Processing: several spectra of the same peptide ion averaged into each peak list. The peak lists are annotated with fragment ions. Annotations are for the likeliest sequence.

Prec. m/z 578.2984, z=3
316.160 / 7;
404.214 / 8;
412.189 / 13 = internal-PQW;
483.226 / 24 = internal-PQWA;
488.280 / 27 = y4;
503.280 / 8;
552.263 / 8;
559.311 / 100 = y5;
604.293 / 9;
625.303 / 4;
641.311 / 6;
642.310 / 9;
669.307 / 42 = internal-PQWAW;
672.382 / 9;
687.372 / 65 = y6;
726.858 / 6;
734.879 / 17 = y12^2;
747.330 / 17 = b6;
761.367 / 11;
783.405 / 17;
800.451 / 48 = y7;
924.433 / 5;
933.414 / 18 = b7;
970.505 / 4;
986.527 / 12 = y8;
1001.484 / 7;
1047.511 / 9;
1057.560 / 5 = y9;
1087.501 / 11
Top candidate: YTPQWAWLQAELAR
P(correct): 0.99
PTMs: none; Elemental formula: C82H117N21O21; Monoisotopic mass: 1731.8733 Da; Backbone bonds with an ion: 7 of 13; Residues the ladder does not order: Y1-T2, P3-W5, E11-R14

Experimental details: The sample comes from Zea mays. MS2 fragmentation method: CID.